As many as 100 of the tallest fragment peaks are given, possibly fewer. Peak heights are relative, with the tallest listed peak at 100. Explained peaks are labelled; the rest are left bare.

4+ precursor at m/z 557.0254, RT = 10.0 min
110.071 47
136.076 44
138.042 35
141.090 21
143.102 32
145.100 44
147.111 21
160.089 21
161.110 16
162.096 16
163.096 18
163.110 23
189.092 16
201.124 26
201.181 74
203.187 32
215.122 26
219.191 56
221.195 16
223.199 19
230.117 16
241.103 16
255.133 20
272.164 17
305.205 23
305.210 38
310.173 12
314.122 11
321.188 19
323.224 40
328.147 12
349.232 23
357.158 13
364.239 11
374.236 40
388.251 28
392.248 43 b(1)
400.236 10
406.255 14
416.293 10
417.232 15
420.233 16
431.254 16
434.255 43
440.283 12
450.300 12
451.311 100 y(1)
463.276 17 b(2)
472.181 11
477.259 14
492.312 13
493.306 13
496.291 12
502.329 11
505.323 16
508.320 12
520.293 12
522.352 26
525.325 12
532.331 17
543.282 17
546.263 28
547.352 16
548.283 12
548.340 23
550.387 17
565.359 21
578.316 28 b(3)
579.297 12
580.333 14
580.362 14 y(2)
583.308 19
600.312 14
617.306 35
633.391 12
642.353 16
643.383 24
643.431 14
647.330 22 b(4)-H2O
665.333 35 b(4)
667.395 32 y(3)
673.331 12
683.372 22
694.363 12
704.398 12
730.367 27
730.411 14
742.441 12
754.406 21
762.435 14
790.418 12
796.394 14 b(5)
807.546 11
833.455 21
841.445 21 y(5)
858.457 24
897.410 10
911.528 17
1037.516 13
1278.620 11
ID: [+304.2054]-SADSMTGTDLTSSSEK[+304.2054]
Posterior probability: 99%
Alternative assignments: none close
Calculated mass: 2224.0990 Da; Intensity explained: 15%; Backbone bonds with an ion: 9 of 15; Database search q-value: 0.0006; Observed mass: 2224.072 Da

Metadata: Sample species: Arachis hypogaea. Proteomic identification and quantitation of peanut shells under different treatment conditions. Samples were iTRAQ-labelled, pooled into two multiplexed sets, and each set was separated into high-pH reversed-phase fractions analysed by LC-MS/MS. Sample conditions: run type: fraction series; material: shell; extract: high-pH reversed-phase peptide fraction; itraq channels: mixed treatment conditions. The sample was digested using trypsin. Source instrument: TripleTOF 5600.